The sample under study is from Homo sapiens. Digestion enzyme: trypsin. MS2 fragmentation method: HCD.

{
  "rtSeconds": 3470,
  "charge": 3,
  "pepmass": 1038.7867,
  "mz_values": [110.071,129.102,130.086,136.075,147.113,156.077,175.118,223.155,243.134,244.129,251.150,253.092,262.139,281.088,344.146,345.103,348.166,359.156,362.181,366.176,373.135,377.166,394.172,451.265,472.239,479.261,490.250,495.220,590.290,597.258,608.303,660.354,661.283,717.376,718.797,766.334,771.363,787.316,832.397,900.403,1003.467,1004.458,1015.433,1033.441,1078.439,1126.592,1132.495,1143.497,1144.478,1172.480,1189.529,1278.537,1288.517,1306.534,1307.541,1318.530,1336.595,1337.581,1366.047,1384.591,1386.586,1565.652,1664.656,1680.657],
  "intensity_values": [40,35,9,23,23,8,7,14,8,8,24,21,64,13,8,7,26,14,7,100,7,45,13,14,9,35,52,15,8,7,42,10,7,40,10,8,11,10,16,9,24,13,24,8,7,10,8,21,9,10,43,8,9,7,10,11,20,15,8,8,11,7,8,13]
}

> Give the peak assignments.
147.113: y1+; 262.139: y2+; 377.166: y3+; 490.250: y4+; 660.354: y6+; 717.376: y7+; 832.397: y8+; 1003.467: y10+; 1132.495: y11+; 1189.529: y12+; 1336.595: y13+; 1565.652: y15+; 1172.480: y21++; 1318.530: y23++; 366.176: b3+; 479.261: b4+; 608.303: b5+; 771.363: b6+; 900.403: b7+; 1015.433: b8+; 1143.497: b9+; 129.102: y1-H2O+; 130.086: y1-NH3+; 244.129: y2-H2O+; 359.156: y3-H2O+; 472.239: y4-H2O+; 348.166: b3-H2O+; 590.290: b5-H2O+; 766.334: b12-H2O++; 451.265: a4+; 223.155: int(HL-CO); 243.134: int(LE); 251.150: int(HL); 253.092: int(N[Deamidated]H); 344.146: int(LDD); 345.103: int(DDN); 373.135: int(EDQ); 495.220: int(N[Deamidated]HLE); 110.071: immonium H; 136.075: immonium Y

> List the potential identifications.
IN[Deamidated]HLEYEDQYKDDNFGEGNDGGILDDK - 99%